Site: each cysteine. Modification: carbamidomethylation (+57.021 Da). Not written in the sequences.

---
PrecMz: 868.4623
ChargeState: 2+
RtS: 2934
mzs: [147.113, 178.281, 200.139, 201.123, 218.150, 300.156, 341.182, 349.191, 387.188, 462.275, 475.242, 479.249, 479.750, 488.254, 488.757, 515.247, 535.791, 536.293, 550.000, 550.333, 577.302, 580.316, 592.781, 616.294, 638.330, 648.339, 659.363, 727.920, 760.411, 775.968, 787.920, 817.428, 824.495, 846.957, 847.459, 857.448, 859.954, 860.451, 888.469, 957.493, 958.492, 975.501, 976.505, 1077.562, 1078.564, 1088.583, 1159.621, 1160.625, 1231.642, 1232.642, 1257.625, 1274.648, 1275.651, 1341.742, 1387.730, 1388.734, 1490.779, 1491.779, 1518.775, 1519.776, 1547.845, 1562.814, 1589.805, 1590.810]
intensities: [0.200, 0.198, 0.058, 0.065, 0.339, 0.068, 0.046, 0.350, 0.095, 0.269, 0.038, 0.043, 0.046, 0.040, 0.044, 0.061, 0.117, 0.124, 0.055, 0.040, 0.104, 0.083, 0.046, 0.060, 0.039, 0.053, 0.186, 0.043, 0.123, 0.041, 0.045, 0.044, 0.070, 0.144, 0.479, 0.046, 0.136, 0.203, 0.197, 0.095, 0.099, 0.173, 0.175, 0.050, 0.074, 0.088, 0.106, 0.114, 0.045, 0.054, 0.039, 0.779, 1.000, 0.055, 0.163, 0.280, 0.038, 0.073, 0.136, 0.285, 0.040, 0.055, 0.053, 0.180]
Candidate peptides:
  [Carbamyl]-FQRAITGASLADIMAK - 0.50
Neutral mass: 1734.910 Da
Labelled peaks: {"147.11": "y1+", "200.14": "y2-H2O+", "201.12": "y2-NH3+", "218.15": "y2+", "300.16": "int. LAD", "349.19": "y3+", "387.19": "int. SLAD", "462.28": "y4+", "475.24": "b3+", "479.25": "b9-H2O++", "479.75": "b9-H2O++ isotope", "488.25": "b9++", "488.76": "y10++", "535.79": "b10-H2O++", "536.29": "b10-H2O++ isotope", "577.30": "y5+", "580.32": "b11++", "648.34": "y6+", "659.36": "b5+", "760.41": "b6+", "817.43": "b7+", "859.95": "p-NH3++", "860.45": "p-NH3++ isotope", "888.47": "b8+", "957.49": "b9-H2O+", "958.49": "b9-H2O+ isotope", "975.50": "b9+", "976.51": "y10+", "1077.56": "y11+", "1088.58": "b10+", "1159.62": "b11+", "1160.63": "b11+ isotope", "1257.63": "b12-NH3+", "1274.65": "b12+", "1275.65": "b12+ isotope", "1387.73": "b13+", "1490.78": "a14+", "1518.78": "b14+", "1589.81": "b15+"}

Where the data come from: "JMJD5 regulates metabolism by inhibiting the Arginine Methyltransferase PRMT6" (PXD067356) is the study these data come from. The study covers Homo sapiens and Mus musculus. PAC digest on HILIC beads (KingFisher) with trypsin; nanoLC on 25 cm Aurora C18 column, 70 min gradient; Orbitrap Fusion Lumos, DIA mode (45 windows). Sample conditions: genotype: JMJD5 catalytically dead mutant. The peptides come from proteins digested with trypsin. MS/MS on Orbitrap Fusion Lumos, fragmentation by HCD.